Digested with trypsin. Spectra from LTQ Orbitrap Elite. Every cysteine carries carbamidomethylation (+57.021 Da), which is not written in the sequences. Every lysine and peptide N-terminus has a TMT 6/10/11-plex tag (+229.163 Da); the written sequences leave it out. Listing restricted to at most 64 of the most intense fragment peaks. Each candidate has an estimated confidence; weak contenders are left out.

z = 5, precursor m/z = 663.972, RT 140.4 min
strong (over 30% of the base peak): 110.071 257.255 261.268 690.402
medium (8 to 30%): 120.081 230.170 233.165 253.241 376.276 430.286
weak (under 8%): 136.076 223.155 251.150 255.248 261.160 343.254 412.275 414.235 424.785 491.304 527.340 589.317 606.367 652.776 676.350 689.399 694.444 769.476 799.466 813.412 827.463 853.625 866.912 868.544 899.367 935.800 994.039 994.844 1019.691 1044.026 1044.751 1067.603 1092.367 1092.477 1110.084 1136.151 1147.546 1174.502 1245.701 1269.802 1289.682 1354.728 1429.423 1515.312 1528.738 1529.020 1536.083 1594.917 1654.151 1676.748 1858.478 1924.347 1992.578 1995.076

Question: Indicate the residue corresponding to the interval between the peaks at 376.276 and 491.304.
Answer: A gap of 115.028 fits aspartate (D), residue mass 115.027.

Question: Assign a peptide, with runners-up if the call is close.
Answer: LSPYHLFIETSSKEDFDKDK
How sure: 0.99
Other possibilities: none

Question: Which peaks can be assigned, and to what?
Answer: immonium H at 110.071, immonium F at 120.081, immonium Y at 136.076, internal-HL-CO at 223.155, cleaved tag at 230.170, internal-LF-CO at 233.165, internal-HL at 251.150, internal-LF at 261.160, b1 at 343.254, y1 at 376.276, b2-H2O at 412.275, b5++ at 414.235, y3++ at 424.785, b2 at 430.286, y2 at 491.304, b3 at 527.340, b4 at 690.402, a5 at 799.466, b5 at 827.463, y7 at 1354.728

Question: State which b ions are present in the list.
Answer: b1, b2, b3, b4 and b5.

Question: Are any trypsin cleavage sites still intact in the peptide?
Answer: 2 skipped, after K13 and K18.

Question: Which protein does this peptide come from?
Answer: Coactosin-like protein (MGAL_10B065648, A0A8B6FSW2), residues 111 to 130.

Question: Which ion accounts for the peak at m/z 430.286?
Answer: The ion at m/z 430.286 is b2, corresponding to the first 2 residues (LS), charge 1+.